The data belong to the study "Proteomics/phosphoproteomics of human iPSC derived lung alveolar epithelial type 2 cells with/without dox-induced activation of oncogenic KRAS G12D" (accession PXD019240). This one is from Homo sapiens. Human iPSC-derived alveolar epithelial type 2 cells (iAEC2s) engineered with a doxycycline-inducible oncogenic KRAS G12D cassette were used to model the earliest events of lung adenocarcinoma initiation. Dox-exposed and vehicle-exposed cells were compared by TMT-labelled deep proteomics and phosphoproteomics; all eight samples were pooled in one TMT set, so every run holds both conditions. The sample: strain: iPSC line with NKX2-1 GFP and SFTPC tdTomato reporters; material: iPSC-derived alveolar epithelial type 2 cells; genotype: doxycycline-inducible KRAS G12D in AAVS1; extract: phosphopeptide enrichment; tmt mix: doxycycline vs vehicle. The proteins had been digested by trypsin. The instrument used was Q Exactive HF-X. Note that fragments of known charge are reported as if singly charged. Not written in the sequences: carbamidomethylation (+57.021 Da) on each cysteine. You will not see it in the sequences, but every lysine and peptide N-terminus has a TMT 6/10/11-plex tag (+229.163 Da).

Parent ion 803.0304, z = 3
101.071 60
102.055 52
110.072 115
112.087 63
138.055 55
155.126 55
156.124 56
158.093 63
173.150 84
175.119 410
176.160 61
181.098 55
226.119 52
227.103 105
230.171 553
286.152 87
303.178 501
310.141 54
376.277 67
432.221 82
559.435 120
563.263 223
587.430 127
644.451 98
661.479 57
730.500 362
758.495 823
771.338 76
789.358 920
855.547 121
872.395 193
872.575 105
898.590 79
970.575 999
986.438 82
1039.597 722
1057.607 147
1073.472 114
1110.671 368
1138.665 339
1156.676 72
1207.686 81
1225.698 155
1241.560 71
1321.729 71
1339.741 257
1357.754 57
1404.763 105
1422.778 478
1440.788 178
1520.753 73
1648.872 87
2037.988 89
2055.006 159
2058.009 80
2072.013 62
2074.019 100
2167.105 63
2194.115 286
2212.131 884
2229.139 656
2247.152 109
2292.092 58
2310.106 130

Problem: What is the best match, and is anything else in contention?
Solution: KGNPDSVS[Phospho]NT[Phospho]PEMEQR (98%)

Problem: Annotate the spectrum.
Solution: 101.071 [Q immonium], 102.055 [E immonium], 112.087 [R-NH3 immonium], 158.093 [y1-NH3], 175.119 [y1], 227.103 [internal-PE], 230.171 [cleaved tag], 286.152 [y2-NH3], 303.178 [y2], 432.221 [y3], 559.435 [a1], 563.263 [y4], 587.430 [b1], 644.451 [b2], 730.500 [a3], 758.495 [b3], 789.358 [y6], 855.547 [b4], 872.395 [y7-H3PO4], 970.575 [b5], 986.438 [y8-H3PO4], 1039.597 [b6-H2O], 1057.607 [b6], 1138.665 [b7-H2O], 1156.676 [b7], 1225.698 [b8-H3PO4], 1339.741 [b9-H3PO4], 1520.753 [b10-H3PO4]